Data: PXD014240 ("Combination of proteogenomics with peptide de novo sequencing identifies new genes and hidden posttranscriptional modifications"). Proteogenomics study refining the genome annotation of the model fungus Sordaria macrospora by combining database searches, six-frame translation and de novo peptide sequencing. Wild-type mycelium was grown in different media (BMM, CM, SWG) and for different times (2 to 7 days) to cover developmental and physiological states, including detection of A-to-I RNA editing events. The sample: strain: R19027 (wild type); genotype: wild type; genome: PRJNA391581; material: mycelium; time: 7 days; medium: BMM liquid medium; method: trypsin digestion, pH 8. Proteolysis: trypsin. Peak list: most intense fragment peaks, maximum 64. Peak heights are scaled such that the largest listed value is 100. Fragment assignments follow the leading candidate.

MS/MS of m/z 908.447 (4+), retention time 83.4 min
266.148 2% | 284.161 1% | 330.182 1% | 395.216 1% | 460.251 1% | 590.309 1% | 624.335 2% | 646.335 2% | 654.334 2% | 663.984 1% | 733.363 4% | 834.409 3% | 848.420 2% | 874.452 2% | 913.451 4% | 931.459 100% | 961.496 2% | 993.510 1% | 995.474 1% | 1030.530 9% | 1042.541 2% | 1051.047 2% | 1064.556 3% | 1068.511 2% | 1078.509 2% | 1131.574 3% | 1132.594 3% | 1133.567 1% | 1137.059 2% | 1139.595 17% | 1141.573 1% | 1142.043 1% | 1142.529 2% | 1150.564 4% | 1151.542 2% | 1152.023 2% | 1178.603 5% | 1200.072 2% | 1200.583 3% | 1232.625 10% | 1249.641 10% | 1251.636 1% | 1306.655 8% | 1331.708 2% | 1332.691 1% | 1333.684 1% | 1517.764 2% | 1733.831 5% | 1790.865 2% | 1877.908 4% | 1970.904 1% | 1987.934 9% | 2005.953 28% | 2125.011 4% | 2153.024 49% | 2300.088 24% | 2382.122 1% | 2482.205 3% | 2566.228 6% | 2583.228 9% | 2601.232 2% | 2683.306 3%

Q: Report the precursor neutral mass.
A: Taking the proton mass 1.00728 off the m/z and then multiplying by 4 gives 3629.759 Da.

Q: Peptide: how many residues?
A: It contains 34 residues.

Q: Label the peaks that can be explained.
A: 266.148 (b5-H2O++), 395.216 (b3+), 460.251 (y4+), 646.335 (y5+), 733.363 (y6+), 834.409 (y7+), 913.451 (y8-H2O+), 931.459 (y8+), 1030.530 (y9+), 1064.556 (b10+), 1068.511 (b21-NH3++), 1131.574 (y10+), 1142.043 (b22-NH3++), 1150.564 (b22++), 1178.603 (b11+), 1200.072 (b23++), 1200.583 (b23++ isotope), 1232.625 (y11+), 1249.641 (b12+), 1306.655 (b13+), 1331.708 (y12+), 1517.764 (b15+), 1733.831 (b17+), 1790.865 (b18+), 1877.908 (b19+), 1987.934 (b20-H2O+), 2005.953 (b20+), 2125.011 (a21+), 2153.024 (b21+), 2300.088 (b22+), 2382.122 (y22+), 2482.205 (b24-H2O+), 2583.228 (b25-H2O+), 2601.232 (b25+), 2683.306 (b26-NH3+)

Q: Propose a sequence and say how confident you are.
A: HTRPGLLSMANAGPNTN(+0.98)GSQFFVTTVPTSWLDGR (fairly high)